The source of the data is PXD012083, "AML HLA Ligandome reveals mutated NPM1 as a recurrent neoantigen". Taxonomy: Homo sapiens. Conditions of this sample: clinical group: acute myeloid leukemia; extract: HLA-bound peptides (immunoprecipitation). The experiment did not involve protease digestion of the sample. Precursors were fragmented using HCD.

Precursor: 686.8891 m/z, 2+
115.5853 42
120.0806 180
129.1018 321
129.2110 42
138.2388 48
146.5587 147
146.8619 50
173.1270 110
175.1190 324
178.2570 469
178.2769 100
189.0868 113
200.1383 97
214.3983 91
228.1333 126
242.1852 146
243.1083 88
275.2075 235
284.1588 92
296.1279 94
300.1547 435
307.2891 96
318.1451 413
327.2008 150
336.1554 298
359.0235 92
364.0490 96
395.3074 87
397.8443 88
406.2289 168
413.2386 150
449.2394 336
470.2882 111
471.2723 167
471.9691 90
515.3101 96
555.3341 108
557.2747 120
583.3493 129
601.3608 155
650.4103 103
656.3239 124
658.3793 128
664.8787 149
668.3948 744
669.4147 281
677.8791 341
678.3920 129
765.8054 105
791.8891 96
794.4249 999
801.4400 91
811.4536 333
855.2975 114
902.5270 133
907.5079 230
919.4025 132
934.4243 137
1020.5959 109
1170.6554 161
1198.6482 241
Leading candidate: STFLLPSRPAQR (firm)
PTMs: none
Molecular formula: C61H101N19O17
Calculated monoisotopic mass: 1371.7623 Da
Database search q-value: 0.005
Organism: Homo sapiens
Precursor neutral mass: 1371.764 Da
Stretches of unproven order: S1-T2, P6-R8, P9-Q11
Matched peaks:
immonium F 120.08
y1 175.12
b2 189.09
b3-H2O 318.15
b3 336.16
y7++ 406.23
b4 449.24
y4 471.27
p-H2O++ 677.88
y7-NH3 794.42
y7 811.45
y8-NH3 907.51
y9-NH3 1020.60
a11 1170.66
b11 1198.65